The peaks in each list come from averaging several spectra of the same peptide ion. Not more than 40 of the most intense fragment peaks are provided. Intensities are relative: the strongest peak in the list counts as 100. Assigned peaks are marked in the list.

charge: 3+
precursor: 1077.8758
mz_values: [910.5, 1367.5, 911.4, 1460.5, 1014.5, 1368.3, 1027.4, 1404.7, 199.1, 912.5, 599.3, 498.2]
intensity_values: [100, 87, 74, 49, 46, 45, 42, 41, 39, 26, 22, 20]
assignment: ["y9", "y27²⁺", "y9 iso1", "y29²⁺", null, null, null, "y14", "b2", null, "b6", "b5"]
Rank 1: TPISVTGSEQQQEAAN[+0.9840]GKPNPSVPNGVPAEVK - 0.40 or TPISVTGSEQQQ[+0.9840]EAANGKPNPSVPNGVPAEVK - 0.05 or TPISVTGSEQ[+0.9840]QQEAANGKPNPSVPNGVPAEVK - 0.05 or TPISVTGSEQQ[+0.9840]QEAANGKPNPSVPNGVPAEVK - 0.05
The site of the modification is ambiguous.

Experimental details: In terms of species, the sample is from Zea mays. For these spectra the fragmentation method was HCD. MS2 resolution: low (0.5 m/z tolerance).